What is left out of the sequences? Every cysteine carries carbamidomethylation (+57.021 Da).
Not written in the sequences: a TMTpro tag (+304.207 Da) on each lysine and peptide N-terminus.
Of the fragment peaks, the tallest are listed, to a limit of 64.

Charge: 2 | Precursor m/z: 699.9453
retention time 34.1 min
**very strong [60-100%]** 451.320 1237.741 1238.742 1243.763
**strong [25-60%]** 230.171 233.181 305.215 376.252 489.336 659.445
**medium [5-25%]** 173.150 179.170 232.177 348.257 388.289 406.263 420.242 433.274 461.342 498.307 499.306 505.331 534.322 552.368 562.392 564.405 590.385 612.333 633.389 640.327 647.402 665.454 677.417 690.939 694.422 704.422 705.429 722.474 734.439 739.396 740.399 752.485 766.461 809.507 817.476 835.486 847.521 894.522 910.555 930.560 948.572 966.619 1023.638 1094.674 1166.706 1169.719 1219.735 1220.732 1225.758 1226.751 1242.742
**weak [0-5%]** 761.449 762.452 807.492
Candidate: ALTSGTIK (confidence 0.99)
PTMs: only the fixed ones
Chemical formula: C50[13C]14H113N11[15N]4O18
Calculated monoisotopic mass: 1397.8739 Da
Bond coverage: 7 of 7
Protein: Elongin-C (ELOC, Q15369)
Residues: 36-43
Precursor neutral mass: 1397.876 Da
Cleavage: one end was not made by the enzyme
Fragment ions: 451.320 = y1+, 564.405 = y2+, 665.454 = y3+, 722.474 = y4+, 809.507 = y5+, 910.555 = y6+, 1023.638 = y7+, 376.252 = b1+, 489.336 = b2+, 590.385 = b3+, 677.417 = b4+, 734.439 = b5+, 835.486 = b6+, 948.572 = b7+, 817.476 = b6-H2O+, 930.560 = b7-H2O+, 348.257 = a1+, 461.342 = a2+, 562.392 = a3+, 807.492 = a6+, 690.939 = parent-H2O++, 305.215 = intact tag

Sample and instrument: Origin (species): Homo sapiens. Digest: trypsin. Measured on Q Exactive HF (HCD).